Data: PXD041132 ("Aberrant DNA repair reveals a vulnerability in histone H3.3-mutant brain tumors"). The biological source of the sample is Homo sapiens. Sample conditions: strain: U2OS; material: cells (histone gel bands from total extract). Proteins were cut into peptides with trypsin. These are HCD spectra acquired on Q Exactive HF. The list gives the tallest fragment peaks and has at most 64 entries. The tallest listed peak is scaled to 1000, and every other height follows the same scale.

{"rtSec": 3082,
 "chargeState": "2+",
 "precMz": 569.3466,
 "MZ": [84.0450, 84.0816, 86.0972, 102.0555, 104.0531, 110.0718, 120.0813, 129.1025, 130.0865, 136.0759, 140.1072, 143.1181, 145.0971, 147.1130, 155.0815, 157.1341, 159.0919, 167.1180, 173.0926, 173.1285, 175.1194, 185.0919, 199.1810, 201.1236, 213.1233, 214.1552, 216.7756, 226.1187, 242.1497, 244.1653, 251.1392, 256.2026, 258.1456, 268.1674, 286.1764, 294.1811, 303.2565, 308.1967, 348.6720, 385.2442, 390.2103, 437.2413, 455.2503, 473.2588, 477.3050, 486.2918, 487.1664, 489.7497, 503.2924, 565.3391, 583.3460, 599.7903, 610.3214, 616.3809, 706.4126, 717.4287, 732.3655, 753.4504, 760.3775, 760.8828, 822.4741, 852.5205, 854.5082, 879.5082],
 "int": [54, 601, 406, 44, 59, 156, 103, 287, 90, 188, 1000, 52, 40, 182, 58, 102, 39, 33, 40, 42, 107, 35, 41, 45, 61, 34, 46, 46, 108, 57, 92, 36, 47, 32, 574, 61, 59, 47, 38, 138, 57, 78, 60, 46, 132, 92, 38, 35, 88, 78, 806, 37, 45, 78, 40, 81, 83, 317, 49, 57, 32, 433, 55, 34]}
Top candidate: TK[Propionyl]VGLPPLEK - 90%
Modified residues: propionylation on K2; Calculated mass: 1136.6805 Da; Error: -1.6 ppm; Intensity explained: 53%; Protein match: Trifunctional enzyme subunit beta, mitochondrial (HADHB, P55084); Position in protein: 407-416; Measured neutral mass: 1136.679 Da
Ions assigned:
y1 147.1130
y4 486.2918
y5 583.3460
y7 753.4504
y8 852.5205
b2 286.1764
b3 385.2442
y1-H2O 129.1025
y1-NH3 130.0865
y2-H2O 258.1456
y5-H2O 565.3391
b2-H2O 268.1674
int. LPP 308.1967
int. PPLE 437.2413
Imm-E-H2O 84.0450
Imm-K-NH3 84.0816
Imm-L/I 86.0972
Imm-E 102.0555